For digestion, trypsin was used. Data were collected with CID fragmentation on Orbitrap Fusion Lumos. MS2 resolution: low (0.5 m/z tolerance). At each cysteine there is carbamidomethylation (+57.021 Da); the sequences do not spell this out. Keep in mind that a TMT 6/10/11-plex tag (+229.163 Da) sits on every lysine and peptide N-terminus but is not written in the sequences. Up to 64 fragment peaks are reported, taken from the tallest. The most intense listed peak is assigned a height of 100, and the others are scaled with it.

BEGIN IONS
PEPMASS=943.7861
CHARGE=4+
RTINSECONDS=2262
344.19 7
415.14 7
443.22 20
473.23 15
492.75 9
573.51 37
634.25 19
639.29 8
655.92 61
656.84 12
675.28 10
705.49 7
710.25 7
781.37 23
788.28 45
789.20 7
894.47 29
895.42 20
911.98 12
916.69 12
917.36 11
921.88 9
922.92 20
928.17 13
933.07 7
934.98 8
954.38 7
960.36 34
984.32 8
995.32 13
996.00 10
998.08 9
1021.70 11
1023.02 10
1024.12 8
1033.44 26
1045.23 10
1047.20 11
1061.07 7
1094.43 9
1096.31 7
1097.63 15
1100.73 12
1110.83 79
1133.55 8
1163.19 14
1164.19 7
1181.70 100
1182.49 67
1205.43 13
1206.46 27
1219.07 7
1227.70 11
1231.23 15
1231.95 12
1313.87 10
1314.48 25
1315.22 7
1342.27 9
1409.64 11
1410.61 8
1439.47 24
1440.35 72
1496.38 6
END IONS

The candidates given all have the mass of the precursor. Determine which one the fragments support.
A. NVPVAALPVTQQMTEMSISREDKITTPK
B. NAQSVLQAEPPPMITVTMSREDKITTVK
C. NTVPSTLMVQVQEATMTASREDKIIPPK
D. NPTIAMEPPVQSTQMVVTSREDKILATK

It is A, NVPVAALPVTQQMTEMSISREDKITTPK. Per candidate, the matched b and y ions number 26 for A, 5 for B, 4 for C and 3 for D.

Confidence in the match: 0.99
Fragment matches: b(1) at 344.19 | a(2) at 415.14 | b(2) at 443.22 | y(2) at 473.23 | y(6)++ at 573.51 | b(4) at 639.29 | y(4) at 675.28 | b(5) at 710.25 | b(6) at 781.37 | y(5) at 788.28 | y(5) isotope at 789.20 | b(7) at 894.47 | b(7) isotope at 895.42 | y(21)+++ at 960.36 | y(22)+++ at 998.08 | y(23)+++ at 1021.70 | b(24)+++ at 1033.44 | y(24)+++ at 1045.23 | y(14)++ at 1047.20 | y(15)++ at 1097.63 | b(26)+++ at 1100.73 | y(26)+++ at 1110.83 | y(16)++ at 1163.19 | b(22)++ at 1314.48 | y(22)++ at 1496.38